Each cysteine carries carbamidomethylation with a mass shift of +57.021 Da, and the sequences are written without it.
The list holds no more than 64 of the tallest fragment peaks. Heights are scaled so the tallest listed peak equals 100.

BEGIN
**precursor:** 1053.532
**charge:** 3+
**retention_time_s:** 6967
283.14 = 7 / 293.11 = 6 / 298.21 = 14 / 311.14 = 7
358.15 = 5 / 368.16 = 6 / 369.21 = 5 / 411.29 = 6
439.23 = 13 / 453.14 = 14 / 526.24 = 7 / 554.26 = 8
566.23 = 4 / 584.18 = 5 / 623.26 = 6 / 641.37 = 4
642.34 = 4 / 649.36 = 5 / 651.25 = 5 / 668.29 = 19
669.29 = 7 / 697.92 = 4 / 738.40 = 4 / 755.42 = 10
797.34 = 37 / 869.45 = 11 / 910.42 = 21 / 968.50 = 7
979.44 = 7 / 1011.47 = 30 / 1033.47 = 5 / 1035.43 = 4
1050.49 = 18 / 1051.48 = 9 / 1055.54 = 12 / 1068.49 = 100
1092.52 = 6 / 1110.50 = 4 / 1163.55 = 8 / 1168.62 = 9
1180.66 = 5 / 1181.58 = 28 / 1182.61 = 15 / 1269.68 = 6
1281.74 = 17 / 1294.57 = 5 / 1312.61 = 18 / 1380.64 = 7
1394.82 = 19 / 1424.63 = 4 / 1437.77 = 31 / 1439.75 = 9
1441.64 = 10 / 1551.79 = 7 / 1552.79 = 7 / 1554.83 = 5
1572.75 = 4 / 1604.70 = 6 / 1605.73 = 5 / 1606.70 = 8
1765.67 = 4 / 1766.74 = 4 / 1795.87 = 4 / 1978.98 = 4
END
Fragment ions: 439.23 y3; 554.26 y4; 668.29 y5; 797.34 y6; 910.42 y7; 1011.47 y8; 1068.49 y9; 1181.58 y10; 1312.61 y11; 1441.64 y12; 1604.70 y13; 298.21 b3; 411.29 b4; 755.42 b7; 1281.74 b12; 641.37 b12++; 1394.82 b13; 697.92 b13++; 1554.83 b14; 1050.49 y9-H2O; 1051.48 y9-NH3; 526.24 y9-NH3++; 1163.55 y10-H2O; 1424.63 y12-NH3; 738.40 b7-NH3; 293.11 internal-YE; 453.14 internal-CYE; 566.23 internal-LCYE; 584.18 internal-CYEM
Peptide call: LAIITNELGKEVLCYEMLGTIENDTYR
Confidence: very strong
Other possibilities: none
Mods: only the fixed ones
Elemental formula: C138H224N34O46S2
Intensity explained: 64%
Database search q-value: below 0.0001
Taxon: Bacillus atrophaeus
Neutral mass: 3157.574 Da

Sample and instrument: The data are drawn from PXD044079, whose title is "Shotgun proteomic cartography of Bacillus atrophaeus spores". The sample derives from Bacillus atrophaeus ATCC 9372. Spore proteins briefly migrated on SDS-PAGE, excised as a single band, trypsin digested, and analysed by LC-MS/MS on a Q Exactive HF. Recorded for this sample: strain: ATCC 9372; material: spores; extract: SDS-PAGE single band, trypsin digest. Proteolytic enzyme: trypsin. What were the spectra measured on? Q Exactive HF.